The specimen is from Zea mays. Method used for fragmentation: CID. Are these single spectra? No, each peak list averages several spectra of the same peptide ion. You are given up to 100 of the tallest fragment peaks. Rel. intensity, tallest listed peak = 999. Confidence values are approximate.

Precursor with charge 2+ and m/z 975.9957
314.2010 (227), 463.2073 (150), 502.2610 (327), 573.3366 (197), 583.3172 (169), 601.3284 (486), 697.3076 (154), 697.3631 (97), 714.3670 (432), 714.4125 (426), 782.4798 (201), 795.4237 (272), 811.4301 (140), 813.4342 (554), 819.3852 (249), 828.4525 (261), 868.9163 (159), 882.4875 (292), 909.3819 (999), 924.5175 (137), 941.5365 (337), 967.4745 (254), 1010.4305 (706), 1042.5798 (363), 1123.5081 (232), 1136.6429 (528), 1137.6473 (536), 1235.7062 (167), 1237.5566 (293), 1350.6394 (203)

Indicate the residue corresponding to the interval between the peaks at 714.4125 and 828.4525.
For a gap of 114.0400, the match is asparagine (N), with residue mass 114.0429.

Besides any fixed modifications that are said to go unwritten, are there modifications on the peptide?
No, none.

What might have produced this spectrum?
TLVMGVLNLTPDSFSDGGK (99%)

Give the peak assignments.
b3: 314.20
y5: 463.21
b5: 502.26
a6: 573.34
b6-H2O: 583.32
b6: 601.33
y7: 697.31
b7: 714.41
b8-NH3: 811.43
y16^2: 819.39
b8: 828.45
y17^2: 868.92
y9: 909.38
b9-NH3: 924.52
b9: 941.54
p-NH3^2: 967.47
y10: 1010.43
b10: 1042.58
y11: 1123.51
y12: 1237.56
y13: 1350.64

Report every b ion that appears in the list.
b3, b5, b6, b7, b8, b9 and b10.

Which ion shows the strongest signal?
m/z 909.3819 is due to y9, that is, the last 9 residues (PDSFSDGGK), charge 1+.

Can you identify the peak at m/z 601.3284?
Ion: b6. m/z: 601.3284. Corresponds to the first 6 residues (TLVMGV), charge 1+.

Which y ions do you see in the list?
y5, y7, y9, y10, y11, y12, y13, y16 and y17.